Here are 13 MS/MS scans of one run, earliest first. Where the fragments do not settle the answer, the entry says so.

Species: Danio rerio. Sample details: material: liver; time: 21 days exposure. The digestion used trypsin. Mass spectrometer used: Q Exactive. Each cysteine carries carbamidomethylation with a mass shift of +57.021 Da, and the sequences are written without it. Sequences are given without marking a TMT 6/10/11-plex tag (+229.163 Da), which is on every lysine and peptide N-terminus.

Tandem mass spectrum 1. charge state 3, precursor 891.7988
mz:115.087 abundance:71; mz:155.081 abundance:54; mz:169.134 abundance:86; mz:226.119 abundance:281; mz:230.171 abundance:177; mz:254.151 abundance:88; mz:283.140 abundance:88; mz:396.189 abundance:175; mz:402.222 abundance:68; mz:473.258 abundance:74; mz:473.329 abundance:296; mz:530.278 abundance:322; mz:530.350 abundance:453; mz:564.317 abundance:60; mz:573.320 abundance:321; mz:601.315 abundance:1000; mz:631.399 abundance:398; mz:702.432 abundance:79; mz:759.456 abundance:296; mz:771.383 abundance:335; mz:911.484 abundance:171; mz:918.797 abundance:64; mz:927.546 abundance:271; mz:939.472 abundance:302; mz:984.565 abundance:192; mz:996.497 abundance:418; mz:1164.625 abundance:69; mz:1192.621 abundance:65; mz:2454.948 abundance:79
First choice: GDAGAP(ox)GPAGPVGASGPQGPAGATGPK (0.75)
Fragment annotation:
int(GP): 155.081
int(PQ): 226.119
whole tag: 230.171
int(GPV): 254.151
int(GPQ): 283.140
int(P(ox)GPAG): 396.189
b2: 402.222
b3: 473.258
y2: 473.329
b4: 530.278
y3: 530.350
a5: 573.320
b5: 601.315
y4: 631.399
y5: 702.432
y6: 759.456
b7: 771.383
a9: 911.484
y8: 927.546
b9: 939.472
y9: 984.565
b10: 996.497
a12: 1164.625
b12: 1192.621

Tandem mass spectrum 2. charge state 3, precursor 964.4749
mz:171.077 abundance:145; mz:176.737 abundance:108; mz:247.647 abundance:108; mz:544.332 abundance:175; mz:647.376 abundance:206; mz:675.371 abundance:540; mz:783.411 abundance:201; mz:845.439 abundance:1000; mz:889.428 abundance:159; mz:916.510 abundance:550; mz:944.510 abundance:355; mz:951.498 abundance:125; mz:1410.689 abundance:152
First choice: GLSGMP(ox)GVP(ox)GPP(ox)GTSGEQGPAGATGPAGPR (0.35)
Fragment annotation:
int(P(ox)G): 171.077
b4: 544.332
a5: 647.376
b5: 675.371
y9: 783.411
b7: 845.439
y20²⁺: 889.428
a8: 916.510
b8: 944.510
y11: 951.498

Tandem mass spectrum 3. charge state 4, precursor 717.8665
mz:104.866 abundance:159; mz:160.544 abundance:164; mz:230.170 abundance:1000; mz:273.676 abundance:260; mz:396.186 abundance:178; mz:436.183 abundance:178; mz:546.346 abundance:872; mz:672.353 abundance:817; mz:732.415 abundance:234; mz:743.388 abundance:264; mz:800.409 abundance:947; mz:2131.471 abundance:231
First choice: GEQGAAGPP(ox)GFQGLP(ox)GPQGATGEP(ox)GK (0.30)
Fragment annotation:
whole tag: 230.170
y3²⁺: 273.676
int(P(ox)GPQ): 396.186
y3: 546.346
b5: 672.353
y5: 732.415
b6: 743.388
b7: 800.409

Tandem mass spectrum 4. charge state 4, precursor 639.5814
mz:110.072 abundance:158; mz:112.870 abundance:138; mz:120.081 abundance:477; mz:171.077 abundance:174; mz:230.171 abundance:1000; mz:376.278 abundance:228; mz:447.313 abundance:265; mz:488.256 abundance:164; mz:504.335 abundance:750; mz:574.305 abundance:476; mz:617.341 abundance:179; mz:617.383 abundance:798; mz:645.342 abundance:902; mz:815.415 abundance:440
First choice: GETGAP(ox)GPAGFAGPP(ox)GADGLP(ox)GAK (0.35)
Fragment annotation:
immonium F: 120.081
int(P(ox)G): 171.077
whole tag: 230.171
y1: 376.278
y2: 447.313
y3: 504.335
b4: 574.305
y4: 617.383
b5: 645.342
b7: 815.415

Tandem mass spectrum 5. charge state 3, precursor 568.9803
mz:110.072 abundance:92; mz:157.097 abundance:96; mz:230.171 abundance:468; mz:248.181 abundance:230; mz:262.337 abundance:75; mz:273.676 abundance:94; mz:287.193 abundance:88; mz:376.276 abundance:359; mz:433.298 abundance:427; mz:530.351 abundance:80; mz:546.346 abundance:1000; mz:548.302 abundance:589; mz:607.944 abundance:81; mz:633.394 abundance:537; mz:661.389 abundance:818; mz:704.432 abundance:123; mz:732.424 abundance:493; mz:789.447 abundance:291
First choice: GFGGLAGPSGEP(ox)GK (0.75)
Fragment annotation:
whole tag: 230.171
y3²⁺: 273.676
b1: 287.193
y1: 376.276
y2: 433.298
y3: 546.346
b4: 548.302
a5: 633.394
b5: 661.389
a6: 704.432
b6: 732.424
b7: 789.447

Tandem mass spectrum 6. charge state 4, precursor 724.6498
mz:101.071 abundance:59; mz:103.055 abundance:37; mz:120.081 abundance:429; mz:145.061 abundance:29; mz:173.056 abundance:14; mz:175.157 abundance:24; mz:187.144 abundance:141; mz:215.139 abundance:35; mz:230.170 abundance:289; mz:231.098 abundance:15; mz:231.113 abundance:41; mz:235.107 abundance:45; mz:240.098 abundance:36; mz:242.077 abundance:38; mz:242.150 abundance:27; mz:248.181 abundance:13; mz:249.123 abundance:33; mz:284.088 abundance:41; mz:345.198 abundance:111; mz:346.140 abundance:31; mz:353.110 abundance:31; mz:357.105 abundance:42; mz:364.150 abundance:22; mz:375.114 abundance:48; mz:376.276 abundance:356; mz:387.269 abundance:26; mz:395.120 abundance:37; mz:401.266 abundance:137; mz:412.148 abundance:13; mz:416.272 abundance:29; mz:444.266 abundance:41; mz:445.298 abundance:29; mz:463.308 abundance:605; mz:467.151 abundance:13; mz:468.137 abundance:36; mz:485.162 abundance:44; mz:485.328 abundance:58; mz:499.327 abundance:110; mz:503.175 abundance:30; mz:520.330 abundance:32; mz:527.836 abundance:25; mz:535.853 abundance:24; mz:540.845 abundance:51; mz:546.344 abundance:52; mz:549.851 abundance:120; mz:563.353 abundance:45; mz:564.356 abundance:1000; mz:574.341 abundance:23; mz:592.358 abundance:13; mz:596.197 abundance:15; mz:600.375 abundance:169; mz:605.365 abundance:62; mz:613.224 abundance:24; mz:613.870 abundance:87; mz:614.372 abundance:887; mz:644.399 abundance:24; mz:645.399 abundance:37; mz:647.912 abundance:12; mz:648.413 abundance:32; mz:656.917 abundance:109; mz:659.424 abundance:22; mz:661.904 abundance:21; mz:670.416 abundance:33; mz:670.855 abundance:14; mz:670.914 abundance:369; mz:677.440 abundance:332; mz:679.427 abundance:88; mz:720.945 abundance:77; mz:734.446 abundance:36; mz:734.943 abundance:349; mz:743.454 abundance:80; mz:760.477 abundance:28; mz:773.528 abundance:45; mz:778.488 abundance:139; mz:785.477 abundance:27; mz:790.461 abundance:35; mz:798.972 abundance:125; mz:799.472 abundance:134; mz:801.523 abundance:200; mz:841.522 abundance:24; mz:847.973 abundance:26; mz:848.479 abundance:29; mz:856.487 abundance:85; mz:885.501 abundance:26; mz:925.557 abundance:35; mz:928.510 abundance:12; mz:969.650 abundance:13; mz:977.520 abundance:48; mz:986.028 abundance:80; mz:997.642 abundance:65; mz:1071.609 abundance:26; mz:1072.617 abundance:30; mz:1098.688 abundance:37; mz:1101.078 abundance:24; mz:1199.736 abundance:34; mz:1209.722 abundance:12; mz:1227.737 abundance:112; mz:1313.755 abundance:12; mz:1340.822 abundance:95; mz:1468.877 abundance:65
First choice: DVKPVTEIQQN(deam)GSDFTITSK (0.98)
Mods: deamidation on N11
Formula: C119[13C]12H214N27[15N]3O42
Error: -5.0 ppm
From protein: Fatty acid-binding protein 10-A, liver basic (fabp10a, Q9I8L5)
Fragment annotation:
immonium Q: 101.071
immonium F: 120.081
int(GS): 145.061
int(N(deam)G): 173.056
int(TI-CO): 187.144
int(TI): 215.139
whole tag: 230.170
int(TE): 231.098
int(FT-H2O): 231.113
int(IQ): 242.150
int(FT): 249.123
b1: 345.198
int(DFT-H2O): 346.140
int(DFT): 364.150
int(N(deam)GSD): 375.114
y1: 376.276
b3²⁺: 401.266
a2: 416.272
b2: 444.266
y2-H2O: 445.298
y2: 463.308
b5²⁺: 499.327
b6-H2O²⁺: 540.845
y3-H2O: 546.344
b6²⁺: 549.851
y3: 564.356
b7-H2O²⁺: 605.365
b7²⁺: 614.372
y4-H2O: 659.424
b8-H2O²⁺: 661.904
b8²⁺: 670.914
y4: 677.440
b9²⁺: 734.943
y5-H2O: 760.477
a3: 773.528
y5: 778.488
b10-NH3²⁺: 790.461
b10²⁺: 798.972
b10²⁺ 13C: 799.472
b3: 801.523
b11-NH3²⁺: 847.973
b11-NH3²⁺ 13C: 848.479
b11²⁺: 856.487
y6: 925.557
b13²⁺: 928.510
a5: 969.650
b14-NH3²⁺: 977.520
b14²⁺: 986.028
b5: 997.642
b6: 1098.688
b16-H2O²⁺: 1101.078
a7: 1199.736
b7-H2O: 1209.722
b7: 1227.737
b8: 1340.822
b9: 1468.877

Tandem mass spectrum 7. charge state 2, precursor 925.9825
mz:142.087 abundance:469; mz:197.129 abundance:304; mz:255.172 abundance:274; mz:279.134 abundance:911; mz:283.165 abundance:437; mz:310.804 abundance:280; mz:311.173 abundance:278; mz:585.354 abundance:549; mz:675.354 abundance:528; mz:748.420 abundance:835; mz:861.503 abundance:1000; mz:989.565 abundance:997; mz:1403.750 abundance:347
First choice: LGANYLQLPVNCPY (0.90)
Mods: only the fixed ones
Formula: C82[13C]4H132N19[15N]O23S
Error: -5.1 ppm
From protein: Catalase (cat, Q9PT92)
Fragment annotation:
int(PV): 197.129
y2: 279.134
int(PVN): 311.173
b4: 585.354
b5: 748.420
b6: 861.503
b7: 989.565

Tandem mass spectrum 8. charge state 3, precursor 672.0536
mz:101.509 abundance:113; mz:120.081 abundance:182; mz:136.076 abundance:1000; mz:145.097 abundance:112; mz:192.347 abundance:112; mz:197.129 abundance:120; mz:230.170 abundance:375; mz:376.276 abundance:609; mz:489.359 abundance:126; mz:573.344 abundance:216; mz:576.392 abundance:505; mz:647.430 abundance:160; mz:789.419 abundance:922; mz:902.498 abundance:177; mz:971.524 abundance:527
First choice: ITETDLSYLTASIK with an M+1 precursor (0.99)
Mods: only the fixed ones
Formula: C85[13C]8H155N17[15N]2O29
From protein: Filamin-C isoform X1 (flnca, A0AC58IZ27)
Fragment annotation:
immonium Y: 136.076
whole tag: 230.170
y1: 376.276
y2: 489.359
b3: 573.344
y3: 576.392
y4: 647.430
b5: 789.419
b6: 902.498
b7-H2O: 971.524

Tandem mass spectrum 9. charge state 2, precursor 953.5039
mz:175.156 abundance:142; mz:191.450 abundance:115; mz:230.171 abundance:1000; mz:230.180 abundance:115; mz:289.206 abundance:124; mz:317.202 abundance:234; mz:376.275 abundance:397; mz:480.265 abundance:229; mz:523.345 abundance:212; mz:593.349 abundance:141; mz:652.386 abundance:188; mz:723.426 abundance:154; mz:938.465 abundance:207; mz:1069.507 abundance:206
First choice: SYLSEEMLAEFK with an M+1 precursor (0.99)
Mods: only the fixed ones
Formula: C81[13C]8H139N15[15N]2O26S
From protein: Troponin C, skeletal muscle (tnnc2.2, Q9I8U8)
Fragment annotation:
whole tag: 230.171
a1: 289.206
b1: 317.202
y1: 376.275
b2: 480.265
y2: 523.345
b3: 593.349
y3: 652.386
y4: 723.426
b6: 938.465
b7: 1069.507

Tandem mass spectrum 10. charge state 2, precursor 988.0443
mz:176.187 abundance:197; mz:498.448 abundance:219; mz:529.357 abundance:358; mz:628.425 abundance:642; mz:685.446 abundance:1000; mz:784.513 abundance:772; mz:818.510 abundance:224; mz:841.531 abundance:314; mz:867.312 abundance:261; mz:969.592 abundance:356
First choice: VTVVGVGQVGMACAVSVL (0.90)
Mods: only the fixed ones
Formula: C83[13C]4H152N21[15N]O25S2
Error: -5.3 ppm
From protein: L-lactate dehydrogenase B-B chain (ldhbb, Q6DGK2)
Fragment annotation:
b3: 529.357
b4: 628.425
b5: 685.446
b6: 784.513
b7: 841.531
b8: 969.592

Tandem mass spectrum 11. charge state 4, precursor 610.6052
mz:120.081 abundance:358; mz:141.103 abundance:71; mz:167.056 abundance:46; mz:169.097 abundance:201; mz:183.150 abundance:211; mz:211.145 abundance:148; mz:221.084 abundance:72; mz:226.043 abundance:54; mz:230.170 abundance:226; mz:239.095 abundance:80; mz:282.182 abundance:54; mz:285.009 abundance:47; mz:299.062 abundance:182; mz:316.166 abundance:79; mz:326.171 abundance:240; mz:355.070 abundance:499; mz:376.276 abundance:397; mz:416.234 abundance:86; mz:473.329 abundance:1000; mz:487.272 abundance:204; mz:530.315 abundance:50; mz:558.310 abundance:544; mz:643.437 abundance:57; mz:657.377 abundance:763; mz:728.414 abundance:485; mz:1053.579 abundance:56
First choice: ADAAVAPIDFPIAPAFAVPK (0.90)
Mods: only the fixed ones
Formula: C111[13C]8H185N23[15N]2O29
Error: -2.5 ppm
From protein: Acetyl-CoA acetyltransferase, mitochondrial (acat1, Q6AZA0)
Fragment annotation:
immonium F: 120.081
int(AP-CO): 141.103
int(AP): 169.097
int(PI-CO): 183.150
int(PI): 211.145
whole tag: 230.170
int(API): 282.182
int(PAF): 316.166
int(PID): 326.171
y1: 376.276
b2: 416.234
y2: 473.329
b3: 487.272
a4: 530.315
b4: 558.310
y4: 643.437
b5: 657.377
b6: 728.414
b9: 1053.579

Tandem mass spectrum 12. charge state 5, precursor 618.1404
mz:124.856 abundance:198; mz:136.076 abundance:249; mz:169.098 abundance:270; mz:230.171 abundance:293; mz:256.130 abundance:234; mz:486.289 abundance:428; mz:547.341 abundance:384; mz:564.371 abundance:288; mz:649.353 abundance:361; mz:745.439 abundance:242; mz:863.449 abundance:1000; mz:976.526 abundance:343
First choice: QQYVDLISSLVGAEAPAVAAQPTGGGK with an M+1 precursor (0.55)
Fragment annotation:
immonium Y: 136.076
int(AP): 169.098
whole tag: 230.171
int(PTG): 256.130
b2: 486.289
y4: 547.341
b3: 649.353
y6: 745.439
b5: 863.449
b6: 976.526

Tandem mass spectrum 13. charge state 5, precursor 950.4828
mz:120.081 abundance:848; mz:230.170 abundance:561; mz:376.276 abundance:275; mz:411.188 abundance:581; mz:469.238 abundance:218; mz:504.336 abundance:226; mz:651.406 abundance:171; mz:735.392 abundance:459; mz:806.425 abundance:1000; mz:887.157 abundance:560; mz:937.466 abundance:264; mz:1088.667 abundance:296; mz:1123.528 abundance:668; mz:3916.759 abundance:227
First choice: DLYNAMADFMDCSIVIPPTDIQDDSMLKPIINFQK with an M+2 precursor (0.45); alternatively DLYNAMADFMDCSIVIPPTDIQ(deam)DDSMLKPIINFQK with an M+1 precursor (0.15)
Fragment annotation for the leading candidate:
immonium F: 120.081
whole tag: 230.170
y1: 376.276
int(PPTD): 411.188
y2: 504.336
y3: 651.406
b4: 735.392
b5: 806.425
b6: 937.466
y7: 1088.667
b8: 1123.528